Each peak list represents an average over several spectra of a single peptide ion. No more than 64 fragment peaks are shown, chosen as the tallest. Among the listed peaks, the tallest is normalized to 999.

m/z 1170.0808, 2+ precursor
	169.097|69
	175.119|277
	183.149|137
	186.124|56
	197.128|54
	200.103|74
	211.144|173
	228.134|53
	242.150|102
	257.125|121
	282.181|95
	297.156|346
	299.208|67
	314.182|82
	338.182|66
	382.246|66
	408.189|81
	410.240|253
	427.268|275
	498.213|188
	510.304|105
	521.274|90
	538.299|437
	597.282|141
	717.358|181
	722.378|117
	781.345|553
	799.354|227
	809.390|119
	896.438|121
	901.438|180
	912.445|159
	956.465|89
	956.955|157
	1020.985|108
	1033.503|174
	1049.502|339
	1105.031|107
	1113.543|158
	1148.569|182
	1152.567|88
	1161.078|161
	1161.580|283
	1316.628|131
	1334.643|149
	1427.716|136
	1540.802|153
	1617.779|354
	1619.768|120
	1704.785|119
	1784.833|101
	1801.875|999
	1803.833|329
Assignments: int. PA 169.097; y1 175.119; a2 183.149; int. AQ 200.103; b2 211.144; int. QQ 257.125; b3 282.181; int. PAQ 297.156; y2 338.182; a4 382.246; b4 410.240; y3 498.213; a5 510.304; b5-NH3 521.274; b5 538.299; y4 597.282; b7 722.378; y5 799.354; y11(2+) 809.390; y13(2+) 901.438; y6 912.445; y14-H2O(2+) 956.465; y14-NH3(2+) 956.955; y15-NH3(2+) 1020.985; y7 1049.502; y17-NH3(2+) 1105.031; y17(2+) 1113.543; y8 1148.569; p-H2O(2+) 1161.078; p-NH3(2+) 1161.580; y9 1334.643; b12 1427.716; b13 1540.802; y11 1617.779; y12 1704.785; y13-NH3 1784.833; y13 1801.875
Peptide call: LPAQQPSPWWVHLW(ox)VC(cam)YR 0.99
Theoretical neutral mass: 2338.1470 Da; Matched intensity: 74%; Bond coverage: 16 of 17; Protein: Magnesium-transporting ATPase, P-type 1 (mgtA, P0ABB8); Protein positions: 81-98; Organism: Escherichia coli

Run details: The sample analysed here came from Escherichia coli. Fragmentation by HCD.